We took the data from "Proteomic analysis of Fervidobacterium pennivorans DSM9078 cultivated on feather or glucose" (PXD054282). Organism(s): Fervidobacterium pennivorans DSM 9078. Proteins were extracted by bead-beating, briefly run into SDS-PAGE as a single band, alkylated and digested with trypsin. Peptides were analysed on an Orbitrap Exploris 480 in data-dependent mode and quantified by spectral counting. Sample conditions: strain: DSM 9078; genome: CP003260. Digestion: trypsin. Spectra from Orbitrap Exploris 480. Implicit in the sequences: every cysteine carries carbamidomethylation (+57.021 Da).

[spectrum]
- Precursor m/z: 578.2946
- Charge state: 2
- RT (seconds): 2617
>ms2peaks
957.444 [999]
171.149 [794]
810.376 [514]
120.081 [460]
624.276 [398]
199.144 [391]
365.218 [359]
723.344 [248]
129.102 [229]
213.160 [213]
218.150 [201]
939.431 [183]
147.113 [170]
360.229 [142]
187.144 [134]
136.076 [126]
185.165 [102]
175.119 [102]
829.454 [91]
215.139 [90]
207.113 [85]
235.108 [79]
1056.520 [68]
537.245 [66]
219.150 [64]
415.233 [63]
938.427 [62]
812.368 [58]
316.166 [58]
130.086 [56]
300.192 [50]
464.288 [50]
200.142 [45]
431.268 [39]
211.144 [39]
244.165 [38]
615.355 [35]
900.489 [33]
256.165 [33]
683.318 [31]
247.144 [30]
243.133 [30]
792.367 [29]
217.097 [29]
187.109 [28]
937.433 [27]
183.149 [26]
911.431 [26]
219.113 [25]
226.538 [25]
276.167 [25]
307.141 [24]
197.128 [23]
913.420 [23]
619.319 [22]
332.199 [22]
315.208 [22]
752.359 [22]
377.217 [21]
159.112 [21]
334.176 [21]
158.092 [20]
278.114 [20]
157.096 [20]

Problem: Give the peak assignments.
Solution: y1 +R 175.119, y2 +T 276.167, y3 +T 377.217, y4 +C 537.245, y5 +S 624.276, y6 +V 723.344, y7 +S 810.376, y8 +F 957.444, y9 +V 1056.520, b2 +VV 199.144, y1-NH3 158.092, y7-H2O 792.367, y8-H2O 939.431, b4-H2O 415.233, a2 171.149, int SV-CO 159.112, int SV 187.109, int FS-CO 207.113, int FS-H2O 217.097, int VF-CO 219.150, int FS 235.108, int VF 247.144, int VFS-H2O 316.166, int VFS 334.176, imm. F 120.081

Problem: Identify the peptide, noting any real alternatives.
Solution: VVFSVSCTTR - 99%

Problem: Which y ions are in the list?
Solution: y1, y2, y3, y4, y5, y6, y7, y8 and y9.

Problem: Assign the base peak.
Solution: Ion y8 is the peak at m/z 957.444: the last 8 residues (FSVSCTTR), charge 1+.

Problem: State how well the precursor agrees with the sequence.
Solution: Compared with the calculated m/z (578.2950), the error amounts to -0.6 ppm.

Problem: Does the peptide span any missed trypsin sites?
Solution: Zero.